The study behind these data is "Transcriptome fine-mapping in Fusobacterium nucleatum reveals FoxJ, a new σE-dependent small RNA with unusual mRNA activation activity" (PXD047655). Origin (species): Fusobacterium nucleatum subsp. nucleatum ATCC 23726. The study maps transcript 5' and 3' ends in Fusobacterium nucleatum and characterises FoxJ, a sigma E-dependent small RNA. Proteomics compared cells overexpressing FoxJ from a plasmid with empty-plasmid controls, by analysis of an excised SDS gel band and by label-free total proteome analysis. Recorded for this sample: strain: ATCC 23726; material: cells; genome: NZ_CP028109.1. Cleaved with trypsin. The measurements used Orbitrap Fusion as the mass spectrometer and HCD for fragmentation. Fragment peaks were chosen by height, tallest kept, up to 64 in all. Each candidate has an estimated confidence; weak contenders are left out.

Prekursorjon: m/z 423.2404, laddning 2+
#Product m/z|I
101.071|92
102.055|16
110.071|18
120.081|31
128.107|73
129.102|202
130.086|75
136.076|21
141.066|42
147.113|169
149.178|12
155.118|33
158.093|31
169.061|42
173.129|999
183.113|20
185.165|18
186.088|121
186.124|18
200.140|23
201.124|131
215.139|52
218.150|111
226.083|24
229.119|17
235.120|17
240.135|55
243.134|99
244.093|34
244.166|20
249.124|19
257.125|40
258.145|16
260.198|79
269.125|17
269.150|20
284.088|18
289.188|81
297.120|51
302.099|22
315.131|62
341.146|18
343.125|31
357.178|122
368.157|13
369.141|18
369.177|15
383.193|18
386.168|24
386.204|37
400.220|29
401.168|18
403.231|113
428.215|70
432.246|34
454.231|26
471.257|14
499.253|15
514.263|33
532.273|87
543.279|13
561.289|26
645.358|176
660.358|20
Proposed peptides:
#1 TVLENAAK | 99%
Mods: none; Theoretical neutral mass: 844.4654 Da; Mass error: +1.0 ppm; Intensity explained: 75%; Residues the ladder does not order: T1-V2
Ions assigned: imm. E 102.055, y1-H2O 129.102, y1-NH3 130.086, y1 147.113, internal-NA-CO 158.093, a2 173.129, b2-H2O 183.113, internal-NA 186.088, y2-H2O 200.140, b2 201.124, internal-LE-CO 215.139, y2 218.150, internal-EN-H2O 226.083, internal-LE 243.134, internal-EN 244.093, internal-NAA 257.125, y3 289.188, internal-ENA-H2O 297.120, internal-ENA 315.131, internal-LEN 357.178, internal-ENAA 386.168, y4-NH3 386.204, y4 403.231, internal-LENA 428.215, y5-H2O 514.263, y5 532.273, y6 645.358